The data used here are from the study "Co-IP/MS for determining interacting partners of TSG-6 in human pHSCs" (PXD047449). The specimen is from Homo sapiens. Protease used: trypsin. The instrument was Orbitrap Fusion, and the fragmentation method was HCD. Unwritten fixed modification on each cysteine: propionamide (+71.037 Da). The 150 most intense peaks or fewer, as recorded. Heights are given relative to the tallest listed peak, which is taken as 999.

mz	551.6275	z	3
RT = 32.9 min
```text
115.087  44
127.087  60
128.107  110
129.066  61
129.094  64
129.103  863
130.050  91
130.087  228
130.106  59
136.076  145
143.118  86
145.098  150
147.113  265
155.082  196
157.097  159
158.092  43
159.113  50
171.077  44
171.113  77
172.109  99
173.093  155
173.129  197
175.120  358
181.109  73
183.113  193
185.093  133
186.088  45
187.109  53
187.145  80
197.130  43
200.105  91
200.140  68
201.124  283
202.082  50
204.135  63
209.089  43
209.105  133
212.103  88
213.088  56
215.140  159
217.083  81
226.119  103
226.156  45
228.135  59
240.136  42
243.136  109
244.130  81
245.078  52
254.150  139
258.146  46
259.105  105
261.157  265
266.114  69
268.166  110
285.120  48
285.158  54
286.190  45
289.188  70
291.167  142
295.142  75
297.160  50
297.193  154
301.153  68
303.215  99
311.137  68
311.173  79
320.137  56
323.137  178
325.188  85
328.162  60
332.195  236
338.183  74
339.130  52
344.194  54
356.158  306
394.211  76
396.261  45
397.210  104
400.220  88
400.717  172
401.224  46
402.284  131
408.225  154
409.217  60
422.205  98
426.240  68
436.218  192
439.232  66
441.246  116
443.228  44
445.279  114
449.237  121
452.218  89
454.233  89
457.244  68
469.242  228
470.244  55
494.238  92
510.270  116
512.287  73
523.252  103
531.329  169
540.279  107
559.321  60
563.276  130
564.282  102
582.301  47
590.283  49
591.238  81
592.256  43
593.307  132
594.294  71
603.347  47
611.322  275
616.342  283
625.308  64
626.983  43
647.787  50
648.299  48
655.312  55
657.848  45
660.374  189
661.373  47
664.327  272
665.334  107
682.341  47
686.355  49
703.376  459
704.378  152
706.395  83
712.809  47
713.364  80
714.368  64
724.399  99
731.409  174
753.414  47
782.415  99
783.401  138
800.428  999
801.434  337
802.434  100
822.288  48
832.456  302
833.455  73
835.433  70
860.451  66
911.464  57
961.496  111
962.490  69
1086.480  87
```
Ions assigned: 147.11 [y1], 261.16 [y2], 332.20 [y3], 445.28 [y4], 559.32 [y5], 616.34 [y6], 703.38 [y7], 800.43 [y8], 400.72 [y8²⁺], 201.12 [b2], 400.22 [b4], 457.24 [b5], 611.32 [b7], 724.40 [b8], 129.10 [y1-H2O], 130.09 [y1-NH3], 244.13 [y2-NH3], 686.36 [y7-NH3], 782.42 [y8-H2O], 783.40 [y8-NH3], 911.46 [y9-H2O], 183.11 [b2-H2O], 254.15 [b3-H2O], 439.23 [b5-H2O], 593.31 [b7-H2O], 594.29 [b7-NH3], 706.40 [b8-H2O], 835.43 [b9-H2O], 173.13 [a2], 212.10 [internal-GPG], 259.11 [internal-SGN], 268.17 [internal-PGL], 285.16 [internal-GNI], 301.15 [internal-TAQ], 325.19 [internal-GPGL], 356.16 [internal-PSGN], 397.21 [internal-PGLE], 469.24 [internal-PSGNI], 540.28 [internal-PSGNIA], 130.11 [y1-H2O 13C], 401.22 [b4 13C], 470.24 [internal-PSGNI 13C], 704.38 [y7 13C], 801.43 [y8 13C], 802.43 [y8 13C2]
Top candidate: VTAQGPGLEPSGNIANK
Estimated confidence: 0.99
Error: +4.7 ppm | Intensity explained: 46% | Cleavages seen: 13 of 16 | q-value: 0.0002 | Protein match: Filamin-A (FLNA, P21333) | Protein positions: 384-400 | Neutral mass: 1651.861 Da